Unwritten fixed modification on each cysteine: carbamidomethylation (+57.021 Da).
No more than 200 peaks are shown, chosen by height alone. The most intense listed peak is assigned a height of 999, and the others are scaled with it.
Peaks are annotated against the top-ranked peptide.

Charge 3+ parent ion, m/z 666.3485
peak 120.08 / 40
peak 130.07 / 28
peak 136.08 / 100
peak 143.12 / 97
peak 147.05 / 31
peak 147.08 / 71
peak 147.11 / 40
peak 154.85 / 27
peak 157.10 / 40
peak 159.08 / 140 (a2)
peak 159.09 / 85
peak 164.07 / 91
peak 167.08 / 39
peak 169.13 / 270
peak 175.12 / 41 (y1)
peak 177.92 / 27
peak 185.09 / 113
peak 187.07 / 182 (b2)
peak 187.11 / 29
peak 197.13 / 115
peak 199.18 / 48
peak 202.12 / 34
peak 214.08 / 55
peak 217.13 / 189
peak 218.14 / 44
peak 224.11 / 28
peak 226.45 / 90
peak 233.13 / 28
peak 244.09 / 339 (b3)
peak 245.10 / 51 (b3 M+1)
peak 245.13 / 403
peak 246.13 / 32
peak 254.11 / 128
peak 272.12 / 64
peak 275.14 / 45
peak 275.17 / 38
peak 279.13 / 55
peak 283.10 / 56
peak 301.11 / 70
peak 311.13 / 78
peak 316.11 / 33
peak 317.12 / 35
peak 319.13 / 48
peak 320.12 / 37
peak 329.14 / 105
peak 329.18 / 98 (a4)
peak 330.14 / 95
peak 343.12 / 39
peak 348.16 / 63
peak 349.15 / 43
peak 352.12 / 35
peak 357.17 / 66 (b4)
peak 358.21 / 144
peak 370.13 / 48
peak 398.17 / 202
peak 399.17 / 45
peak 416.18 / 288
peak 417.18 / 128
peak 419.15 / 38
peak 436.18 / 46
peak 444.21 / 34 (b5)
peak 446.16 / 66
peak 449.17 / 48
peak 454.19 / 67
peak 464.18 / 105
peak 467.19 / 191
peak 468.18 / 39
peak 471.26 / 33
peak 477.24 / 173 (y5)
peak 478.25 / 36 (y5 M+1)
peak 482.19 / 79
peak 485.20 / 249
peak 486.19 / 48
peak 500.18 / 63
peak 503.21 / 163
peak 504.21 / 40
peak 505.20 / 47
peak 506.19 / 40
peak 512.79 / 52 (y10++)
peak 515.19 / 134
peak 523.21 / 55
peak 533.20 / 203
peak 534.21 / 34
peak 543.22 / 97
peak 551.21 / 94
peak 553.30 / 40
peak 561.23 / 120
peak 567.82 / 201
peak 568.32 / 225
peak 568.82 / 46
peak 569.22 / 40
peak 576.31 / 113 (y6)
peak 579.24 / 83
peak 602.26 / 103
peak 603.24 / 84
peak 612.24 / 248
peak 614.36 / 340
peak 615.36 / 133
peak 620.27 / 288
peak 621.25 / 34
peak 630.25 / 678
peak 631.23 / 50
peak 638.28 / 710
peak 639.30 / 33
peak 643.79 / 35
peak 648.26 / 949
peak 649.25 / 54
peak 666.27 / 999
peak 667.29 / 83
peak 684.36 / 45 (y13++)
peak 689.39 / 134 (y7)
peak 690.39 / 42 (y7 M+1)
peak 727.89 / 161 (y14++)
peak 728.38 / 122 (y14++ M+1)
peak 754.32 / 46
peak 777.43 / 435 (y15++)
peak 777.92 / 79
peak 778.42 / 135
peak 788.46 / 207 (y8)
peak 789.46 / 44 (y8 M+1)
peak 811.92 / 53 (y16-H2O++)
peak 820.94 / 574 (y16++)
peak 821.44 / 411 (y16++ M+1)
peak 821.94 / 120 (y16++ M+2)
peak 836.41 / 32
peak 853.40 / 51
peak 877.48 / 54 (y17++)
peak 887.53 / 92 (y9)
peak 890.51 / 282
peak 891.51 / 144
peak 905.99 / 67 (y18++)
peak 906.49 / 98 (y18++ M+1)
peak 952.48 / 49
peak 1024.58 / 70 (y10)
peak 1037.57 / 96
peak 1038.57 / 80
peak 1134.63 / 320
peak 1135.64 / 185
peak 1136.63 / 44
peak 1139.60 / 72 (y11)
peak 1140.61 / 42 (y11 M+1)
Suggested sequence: DAGISVSDIDHVVLVGGSTR
Assignment confidence: 0.99
Next best: none
Formula: C84H141N25O31
Monoisotopic mass: 1996.0225 Da
Share of listed intensity explained: 24%
Bonds covered: 14 of 19
Order not fixed by the main ion series: D1-A2, D8-I9, G16-T19

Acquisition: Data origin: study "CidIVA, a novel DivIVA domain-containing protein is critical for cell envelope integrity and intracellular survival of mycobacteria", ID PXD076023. Experimental condition: organism: Mycobacterium smegmatis; material: cell lysate immunoprecipitate; treatment: anti-FLAG pull-down; time: 12 h growth. The proteins underwent trypsin digestion. Tandem mass spectra were obtained on orbitrap by means of HCD fragmentation.